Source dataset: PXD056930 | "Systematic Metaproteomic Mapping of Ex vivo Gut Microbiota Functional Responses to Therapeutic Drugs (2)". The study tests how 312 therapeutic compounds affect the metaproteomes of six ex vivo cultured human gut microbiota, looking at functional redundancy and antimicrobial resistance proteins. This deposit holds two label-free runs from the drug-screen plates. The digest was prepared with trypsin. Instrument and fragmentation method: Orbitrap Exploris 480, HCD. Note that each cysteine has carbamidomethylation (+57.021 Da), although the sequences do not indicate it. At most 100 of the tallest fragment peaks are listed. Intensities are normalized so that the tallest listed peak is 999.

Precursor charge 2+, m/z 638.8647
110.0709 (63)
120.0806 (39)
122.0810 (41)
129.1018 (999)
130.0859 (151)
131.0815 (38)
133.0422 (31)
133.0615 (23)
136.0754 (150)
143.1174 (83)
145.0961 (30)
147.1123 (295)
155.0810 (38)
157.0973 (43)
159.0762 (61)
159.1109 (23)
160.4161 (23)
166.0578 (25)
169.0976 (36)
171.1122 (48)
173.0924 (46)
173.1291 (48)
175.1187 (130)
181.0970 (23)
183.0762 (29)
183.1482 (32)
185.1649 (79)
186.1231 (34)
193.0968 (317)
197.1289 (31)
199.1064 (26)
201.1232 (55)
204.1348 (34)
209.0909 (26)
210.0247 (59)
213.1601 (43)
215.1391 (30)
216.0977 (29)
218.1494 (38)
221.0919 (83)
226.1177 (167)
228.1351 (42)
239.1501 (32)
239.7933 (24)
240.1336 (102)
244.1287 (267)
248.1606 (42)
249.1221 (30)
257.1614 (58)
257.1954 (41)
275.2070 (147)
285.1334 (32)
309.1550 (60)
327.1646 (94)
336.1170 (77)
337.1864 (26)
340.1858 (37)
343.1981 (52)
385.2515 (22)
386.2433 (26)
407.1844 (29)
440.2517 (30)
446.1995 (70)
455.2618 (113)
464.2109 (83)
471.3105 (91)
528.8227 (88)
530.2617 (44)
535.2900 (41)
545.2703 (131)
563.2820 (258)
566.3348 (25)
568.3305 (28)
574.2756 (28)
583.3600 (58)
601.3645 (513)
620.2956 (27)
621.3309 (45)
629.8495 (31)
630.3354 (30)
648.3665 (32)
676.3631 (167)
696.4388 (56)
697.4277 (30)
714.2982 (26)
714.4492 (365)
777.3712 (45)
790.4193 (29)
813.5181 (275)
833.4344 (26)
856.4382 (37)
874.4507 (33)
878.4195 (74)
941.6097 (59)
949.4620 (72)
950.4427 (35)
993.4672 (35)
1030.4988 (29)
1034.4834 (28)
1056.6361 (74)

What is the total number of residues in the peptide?
The peptide has 11 residues.

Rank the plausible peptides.
GYDKVLPTQKK [0.99]

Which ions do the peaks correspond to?
y1-H2O (129.1018) | y1-NH3 (130.0859) | imm. Y (136.0754) | y1 (147.1123) | int PT-CO (171.1122) | int PT-H2O (181.0970) | int VL-CO (185.1649) | a2 (193.0968) | int PT (199.1064) | int VL (213.1601) | b2 (221.0919) | int DK (244.1287) | int QK (257.1614) | y2-H2O (257.1954) | y2 (275.2070) | int PTQ-H2O (309.1550) | int PTQ (327.1646) | b3 (336.1170) | int DKV (343.1981) | y3-H2O (385.2515) | int LPTQ (440.2517) | b4-H2O (446.1995) | int PTQK (455.2618) | b4 (464.2109) | y8++ (471.3105) | y9++ (528.8227) | b5-H2O (545.2703) | b5 (563.2820) | y5-H2O (583.3600) | y5 (601.3645) | a6 (648.3665) | b6 (676.3631) | y6-H2O (696.4388) | y6-NH3 (697.4277) | y6 (714.4492) | y7 (813.5181) | y8 (941.6097) | y9 (1056.6361)